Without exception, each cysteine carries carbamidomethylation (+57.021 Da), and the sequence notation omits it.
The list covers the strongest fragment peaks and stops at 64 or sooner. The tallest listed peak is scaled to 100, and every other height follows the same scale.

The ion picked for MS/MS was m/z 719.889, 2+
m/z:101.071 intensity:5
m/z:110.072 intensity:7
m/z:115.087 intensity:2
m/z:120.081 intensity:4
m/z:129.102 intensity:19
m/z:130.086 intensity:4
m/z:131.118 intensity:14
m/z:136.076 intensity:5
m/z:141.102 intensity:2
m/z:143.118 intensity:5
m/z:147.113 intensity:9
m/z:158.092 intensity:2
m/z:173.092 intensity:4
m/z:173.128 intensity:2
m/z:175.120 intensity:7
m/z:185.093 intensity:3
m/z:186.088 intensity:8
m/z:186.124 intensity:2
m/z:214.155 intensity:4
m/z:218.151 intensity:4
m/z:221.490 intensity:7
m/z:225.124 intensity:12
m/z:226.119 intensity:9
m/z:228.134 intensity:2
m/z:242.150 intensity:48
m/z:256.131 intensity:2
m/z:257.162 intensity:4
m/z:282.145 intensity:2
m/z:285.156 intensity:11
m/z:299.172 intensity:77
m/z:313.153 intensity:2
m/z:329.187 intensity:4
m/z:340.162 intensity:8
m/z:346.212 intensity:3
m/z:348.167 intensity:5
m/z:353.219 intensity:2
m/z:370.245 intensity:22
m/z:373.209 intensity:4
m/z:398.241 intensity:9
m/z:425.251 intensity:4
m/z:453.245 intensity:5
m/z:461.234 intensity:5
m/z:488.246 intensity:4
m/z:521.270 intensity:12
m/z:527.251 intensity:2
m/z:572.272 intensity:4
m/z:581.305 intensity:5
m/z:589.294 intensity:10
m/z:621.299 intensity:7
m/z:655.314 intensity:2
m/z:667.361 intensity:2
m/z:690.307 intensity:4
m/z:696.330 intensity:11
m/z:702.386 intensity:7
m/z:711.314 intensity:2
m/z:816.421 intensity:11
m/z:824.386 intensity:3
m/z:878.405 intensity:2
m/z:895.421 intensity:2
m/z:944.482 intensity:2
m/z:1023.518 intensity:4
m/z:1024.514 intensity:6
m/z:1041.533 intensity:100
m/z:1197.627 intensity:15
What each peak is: y(1) (147.113), y(2) (218.151), y(3) (346.212), y(4) (461.234), y(5) (589.294), y(6) (702.386), y(7) (816.421), y(8) (944.482), y(9) (1041.533), y(9) 2+ (521.270), y(11) (1197.627), b(2) (242.150), b(3) (299.172), b(4) (398.241), y(1)-H2O (129.102), y(1)-NH3 (130.086), y(3)-NH3 (329.187), y(5)-NH3 (572.272), y(9)-H2O (1023.518), y(9)-NH3 (1024.514), b(2)-NH3 (225.124), b(3)-NH3 (282.145), a(2) (214.155), a(4) (370.245), int(QG-CO) (158.092), int(QG) (186.088), int(PQ) (226.119), int(NI) (228.134), int(QGV) (285.156), int(PQN) (340.162), int(PQNI) (453.245), int(PQNIQ) (581.305), int(PQNIQD) (696.330), imm(Q) (101.071)
Assignment: IQGVPQNIQDQAK
ID confidence: near certain, 99%
Competing matches: none close
PTMs: none
Chemical formula: C61H103N19O21
Species: Homo sapiens
Residues whose order the peaks leave open: I1-Q2

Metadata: Origin (species): Homo sapiens. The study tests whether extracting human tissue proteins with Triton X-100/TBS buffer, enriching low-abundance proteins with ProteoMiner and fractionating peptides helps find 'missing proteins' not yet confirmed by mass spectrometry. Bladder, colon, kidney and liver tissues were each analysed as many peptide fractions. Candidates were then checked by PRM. Conditions of this sample: material: liver tissue; method: LC-MS/MS, Q Exactive HF. Peptides were fragmented with HCD.